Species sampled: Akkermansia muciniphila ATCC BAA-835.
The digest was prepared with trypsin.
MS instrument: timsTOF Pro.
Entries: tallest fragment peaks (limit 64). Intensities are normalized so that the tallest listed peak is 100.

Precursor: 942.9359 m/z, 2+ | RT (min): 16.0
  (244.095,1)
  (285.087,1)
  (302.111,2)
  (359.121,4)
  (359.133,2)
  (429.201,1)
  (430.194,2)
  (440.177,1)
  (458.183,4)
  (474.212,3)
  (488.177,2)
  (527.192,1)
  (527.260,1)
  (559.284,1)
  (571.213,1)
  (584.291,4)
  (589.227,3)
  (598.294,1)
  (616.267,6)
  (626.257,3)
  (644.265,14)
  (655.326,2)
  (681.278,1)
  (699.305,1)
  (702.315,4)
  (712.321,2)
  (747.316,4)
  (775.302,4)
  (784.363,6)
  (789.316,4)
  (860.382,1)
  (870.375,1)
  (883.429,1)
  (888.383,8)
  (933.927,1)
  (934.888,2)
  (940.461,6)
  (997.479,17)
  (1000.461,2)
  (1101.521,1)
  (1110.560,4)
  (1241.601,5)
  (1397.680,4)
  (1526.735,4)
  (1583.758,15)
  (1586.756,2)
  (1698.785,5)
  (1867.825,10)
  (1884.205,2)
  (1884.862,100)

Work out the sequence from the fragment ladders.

The neutral mass calculated from the precursor m/z 942.9359 and charge 2+ is 1883.857 Da.

The y ions, taken from the C-terminus, build up from water plus a proton (19.018):
y(n) 527.260: +508.242 = an unresolved gap
y(n) 584.291: +57.031 = G
y(n) 655.326: +71.035 = A
y(n) 784.363: +129.037 = E
y(n) 883.429: +99.066 = V
y(n) 940.461: +57.032 = G
y(n) 997.479: +57.018 = G
y(n) 1110.560: +113.081 = L/I
y(n) 1241.601: +131.041 = M
y(n) 1397.680: +156.079 = a gap consistent with G + V
y(n) 1526.735: +129.055 = E
y(n) 1583.758: +57.023 = G
y(n) 1698.785: +115.027 = D
Remaining mass between the last y ion and MH+: 186.08 = W

Start at 1.007 (a proton) and follow the b series from the N-terminus:
b2 302.111: +301.104 = a gap consistent with D + W
b3 359.133: +57.022 = G
b4 488.177: +129.044 = E
b(n) 644.265: +156.088 = a gap consistent with R, or G + V
b(n) 775.302: +131.037 = M
b(n) 888.383: +113.081 = L/I

What the steps support is WDGE{156.088}MLGGVEAG{508.242}; they leave the rest open. Any L could be I.

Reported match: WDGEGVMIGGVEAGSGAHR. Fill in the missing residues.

The gap of 156.088 is GV, calculated 156.090.
The gap of 508.242 is SGAHR, calculated 508.251.
The whole peptide comes to 1883.858 Da, against 1883.857 measured.

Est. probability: 0.99
Peak assignments: {"b(2)": 302.111, "DGEG internal": 359.121, "b(3)": 359.133, "b(4)": 488.177, "b(5)-H2O": 527.192, "y(5)": 527.260, "y(6)": 584.291, "a(6)": 616.267, "b(6)-H2O": 626.257, "b(6)": 644.265, "y(7)": 655.326, "b(7)": 775.302, "y(8)": 784.363, "b(8)-H2O": 870.375, "y(9)": 883.429, "b(8)": 888.383, "parent-H2O++": 933.927, "y(10)": 940.461, "y(11)": 997.479, "b(11)": 1101.521, "y(12)": 1110.560, "y(13)": 1241.601, "y(15)": 1397.680, "y(16)": 1526.735, "y(17)": 1583.758, "y(18)": 1698.785, "parent": 1884.862}